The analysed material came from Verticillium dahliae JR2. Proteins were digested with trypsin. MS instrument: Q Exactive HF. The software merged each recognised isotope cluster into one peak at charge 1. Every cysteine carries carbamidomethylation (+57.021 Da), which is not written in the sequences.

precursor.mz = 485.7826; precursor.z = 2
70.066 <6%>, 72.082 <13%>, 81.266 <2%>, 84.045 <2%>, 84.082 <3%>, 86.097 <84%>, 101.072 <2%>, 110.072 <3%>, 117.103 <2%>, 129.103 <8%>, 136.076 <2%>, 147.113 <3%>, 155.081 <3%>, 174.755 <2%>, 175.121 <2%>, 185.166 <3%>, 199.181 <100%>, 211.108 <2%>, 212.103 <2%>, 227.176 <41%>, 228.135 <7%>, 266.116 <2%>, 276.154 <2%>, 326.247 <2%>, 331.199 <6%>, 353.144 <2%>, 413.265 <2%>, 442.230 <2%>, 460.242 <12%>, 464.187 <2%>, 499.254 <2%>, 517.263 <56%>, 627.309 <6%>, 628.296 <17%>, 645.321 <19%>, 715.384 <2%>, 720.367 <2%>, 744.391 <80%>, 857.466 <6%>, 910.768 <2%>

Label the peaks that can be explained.
147.113	y1
276.154	y2
460.242	y4
517.263	y5
645.321	y6
744.391	y7
227.176	b2
326.247	b3
129.103	y1-H2O
442.230	y4-H2O
499.254	y5-H2O
627.309	y6-H2O
628.296	y6-NH3
199.181	a2
155.081	int(GP)
228.135	int(VQ)
70.066	imm(P)
72.082	imm(V)
84.045	imm(E-H2O)
84.082	imm(K-NH3)
86.097	imm(L/I)
101.072	imm(Q)

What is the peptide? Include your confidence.
LIVQGPSEK
Estimated probability: 99%

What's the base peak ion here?
The ion at m/z 199.181 is a2, corresponding to the first 2 residues (LI), charge 1+, minus CO.